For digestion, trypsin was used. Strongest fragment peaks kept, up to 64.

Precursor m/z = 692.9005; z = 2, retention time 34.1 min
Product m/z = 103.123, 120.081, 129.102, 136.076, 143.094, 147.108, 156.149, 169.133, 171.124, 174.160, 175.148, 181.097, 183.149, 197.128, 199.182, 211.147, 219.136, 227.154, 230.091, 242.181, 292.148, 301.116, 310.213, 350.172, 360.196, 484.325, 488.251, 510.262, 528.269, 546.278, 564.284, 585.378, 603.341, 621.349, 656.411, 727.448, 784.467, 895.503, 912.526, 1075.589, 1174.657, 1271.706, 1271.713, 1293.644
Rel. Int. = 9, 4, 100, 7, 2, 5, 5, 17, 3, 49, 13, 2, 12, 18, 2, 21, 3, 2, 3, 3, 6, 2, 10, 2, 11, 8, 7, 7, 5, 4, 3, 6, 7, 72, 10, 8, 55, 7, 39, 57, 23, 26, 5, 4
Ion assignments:
- 1075.589: y10
- 784.467: y8
- 912.526: y9
- 1174.657: y11
- 211.147: b2
- 197.128: PV internal
- 169.133: PV-CO internal
- 183.149: a2
- 360.196: PVY internal
- 310.213: b3
- 656.411: y6
- 727.448: y7
- 484.325: y4
- 895.503: y9-NH3
- 136.076: imm Y
- 488.251: PVYQ internal
- 585.378: y5
- 1271.713: y12
Shortlist:
1. IPVYQGAATPLVR (99%)
PTMs: none; Molecular formula: C64H105N17O17; Precursor mass error: -0.7 ppm; Matched intensity: 48%; Bonds covered: 9 of 12; Measured neutral mass: 1383.786 Da; Peptide ends: one end was not made by the enzyme